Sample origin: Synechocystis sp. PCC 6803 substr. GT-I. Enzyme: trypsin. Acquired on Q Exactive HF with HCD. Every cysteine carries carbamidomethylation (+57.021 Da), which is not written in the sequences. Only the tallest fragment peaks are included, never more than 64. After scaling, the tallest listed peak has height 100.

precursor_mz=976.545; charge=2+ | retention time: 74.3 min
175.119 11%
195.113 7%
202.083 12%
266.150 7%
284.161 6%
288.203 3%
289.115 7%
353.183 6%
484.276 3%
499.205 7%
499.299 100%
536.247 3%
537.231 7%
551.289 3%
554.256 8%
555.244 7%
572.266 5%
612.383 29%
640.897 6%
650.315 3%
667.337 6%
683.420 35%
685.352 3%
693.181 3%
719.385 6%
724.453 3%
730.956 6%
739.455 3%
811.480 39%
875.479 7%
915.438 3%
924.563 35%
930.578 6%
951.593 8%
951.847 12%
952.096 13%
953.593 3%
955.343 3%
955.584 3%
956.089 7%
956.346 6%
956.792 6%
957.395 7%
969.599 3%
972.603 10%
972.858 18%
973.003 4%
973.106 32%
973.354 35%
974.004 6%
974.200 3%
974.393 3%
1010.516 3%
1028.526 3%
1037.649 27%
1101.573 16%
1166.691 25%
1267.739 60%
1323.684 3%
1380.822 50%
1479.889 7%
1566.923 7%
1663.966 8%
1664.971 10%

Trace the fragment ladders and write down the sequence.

For precursor m/z 976.545 and charge 2+: neutral mass 1951.075 Da.

y ions, from the C-terminus, starting at water plus a proton (19.018):
y1 175.119: +156.101 = R
y2 288.203: +113.084 = L/I
y4 499.299: +211.096 = perhaps N + P (order unknown)
y5 612.383: +113.084 = L/I
y6 683.420: +71.037 = A
y7 811.480: +128.060 = Q
y8 924.563: +113.083 = L/I
y9 1037.649: +113.086 = L/I
y10 1166.691: +129.042 = E
y11 1267.739: +101.048 = T
y12 1380.822: +113.083 = L/I
y13 1479.889: +99.067 = V
y14 1566.923: +87.034 = S
y15 1663.966: +97.043 = P
The gap from the last y ion to the whole peptide (MH+) is 288.12, which corresponds to perhaps C(+57.02) + K (order unknown)

Starting from a proton (1.007), the b series reads from the N-terminus:
b2 202.083: +201.076 = perhaps N + S (order unknown)
b3 289.115: +87.032 = S
b? 572.266: +283.151 = perhaps P + W (order unknown)
b? 685.352: +113.086 = L/I
b? 915.438: +230.086 = perhaps E + T (order unknown)
b? 1028.526: +113.088 = L/I

The steps fix {201.076}SPSVLTELLQAL{211.096}LR, where a mass stands for residues that they leave open. Any L could be I.

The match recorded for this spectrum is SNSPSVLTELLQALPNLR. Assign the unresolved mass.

201.076 = SN (calculated 201.075)
211.096 = PN (calculated 211.096)
Total: 1951.074 Da calculated, 1951.075 Da from the precursor.

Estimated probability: 99%
Identified fragments:
mz,ion
499.30,y4
1267.74,y11
1380.82,y12
811.48,y7
683.42,y6
924.56,y8
612.38,y5
1037.65,y9
1166.69,y10
202.08,b2
175.12,y1
1664.97,y15 isotope
554.26,b6-H2O
1663.97,y15
1479.89,y13
1566.92,y14
266.15,internal PSV-H2O
555.24,b6-NH3
289.12,b3
284.16,internal PSV
667.34,b7-H2O
572.27,b6
685.35,b7
1010.52,b10-H2O
1323.68,b13-NH3
1028.53,b10
288.20,y2
915.44,b9
484.28,internal ELLQ